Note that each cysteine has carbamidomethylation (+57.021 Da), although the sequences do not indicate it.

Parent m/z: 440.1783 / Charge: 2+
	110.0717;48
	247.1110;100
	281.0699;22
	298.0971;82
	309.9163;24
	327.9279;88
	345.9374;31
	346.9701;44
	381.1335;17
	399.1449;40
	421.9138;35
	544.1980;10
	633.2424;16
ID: CHTYAPM, probability 0.95
PTMs: only the fixed ones
Calculated mass: 878.3415 Da
Precursor error: +0.6 ppm
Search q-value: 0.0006
Peptide ends: one end was not made by the enzyme
Order taken from the database: C1-H2, Y4-A5, P6-M7
Identified fragments:
	110.0717;48 = imm(H)
	247.1110;100 = y2
	281.0699;22 = n/a
	298.0971;82 = b2
	309.9163;24 = n/a
	327.9279;88 = n/a
	345.9374;31 = n/a
	346.9701;44 = n/a
	381.1335;17 = b3-H2O
	399.1449;40 = b3
	421.9138;35 = n/a
	544.1980;10 = b4-H2O
	633.2424;16 = b5

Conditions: The sample was sourced from Rattus norvegicus. Scent marks, urine or clitoral gland extracts diluted in 25 mM ammonium bicarbonate, in-solution trypsin digestion; nanoLC C18 (50 cm) 3-40% acetonitrile gradient, Q Exactive or Q Exactive HF, DDA top-10 HCD, label-free quantification. Experimental condition: method: nanoLC-MS/MS, data-dependent acquisition, label-free. Digestion of the proteins employed trypsin.